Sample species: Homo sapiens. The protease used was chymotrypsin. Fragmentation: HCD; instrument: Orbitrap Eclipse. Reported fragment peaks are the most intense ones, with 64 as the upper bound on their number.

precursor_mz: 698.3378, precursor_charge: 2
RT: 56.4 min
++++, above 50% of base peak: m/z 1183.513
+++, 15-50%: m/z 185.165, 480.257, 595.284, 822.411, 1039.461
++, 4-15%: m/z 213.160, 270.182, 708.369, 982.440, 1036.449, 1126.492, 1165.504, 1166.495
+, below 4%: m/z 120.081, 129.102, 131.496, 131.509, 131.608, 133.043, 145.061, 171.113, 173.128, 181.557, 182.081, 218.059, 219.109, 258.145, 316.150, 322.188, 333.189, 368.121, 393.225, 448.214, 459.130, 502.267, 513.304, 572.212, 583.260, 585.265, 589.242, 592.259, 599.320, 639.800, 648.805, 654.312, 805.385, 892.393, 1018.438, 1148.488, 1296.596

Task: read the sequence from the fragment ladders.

The uncharged mass of the precursor at m/z 698.3378 (2+) is 1394.661 Da.

Here is the y series, read from the C-terminus and starting from water plus a proton (19.018):
y2 322.188: +303.170 = possibly F + R
y3 393.225: +71.037 = A
y4 480.257: +87.032 = S
y5 595.284: +115.027 = D
y6 708.369: +113.085 = L/I
y7 822.411: +114.042 = N
y8 982.440: +160.029 = C(+57.02)
y9 1039.461: +57.021 = G
y10 1126.492: +87.031 = S
y11 1183.513: +57.021 = G
y12 1296.596: +113.083 = L/I
Beyond the last y ion, up to the whole peptide (MH+): 99.07 = V

For the b series, read from the N-terminus and start from a proton (1.007):
b2 213.160: +212.153 = possibly L/I + V
b3 270.182: +57.022 = G

So far the sequence reads VLGSGC[+57.0215]NLDSA[303.170 Da], with masses in place of the unread parts. L = Leu or Ile.

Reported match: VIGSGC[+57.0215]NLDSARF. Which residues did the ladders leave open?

The gap of 303.170 is RF, calculated 303.170.
Its calculated mass is 1394.661 Da, and the precursor gives 1394.661.

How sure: 0.99
Peak annotations: 322.19 -> y2 +RF, 393.23 -> y3 +A, 480.26 -> y4 +S, 595.28 -> y5 +D, 708.37 -> y6 +L, 822.41 -> y7 +N, 982.44 -> y8 +C[+57.0215], 1039.46 -> y9 +G, 1126.49 -> y10 +S, 1183.51 -> y11 +G, 592.26 -> y11^2, 1296.60 -> y12 +I, 648.81 -> y12^2, 213.16 -> b2 +VI, 270.18 -> b3 +G, 805.39 -> y7-NH3, 1165.50 -> y11-H2O, 1166.50 -> y11-NH3, 583.26 -> y11-H2O^2, 639.80 -> y12-H2O^2, 185.17 -> a2, 145.06 -> internal GS, 171.11 -> internal IG, 218.06 -> internal GC[+57.0215], 258.15 -> internal IGS, 316.15 -> internal LDS, 120.08 -> Imm-F, 133.04 -> Imm-C(cam)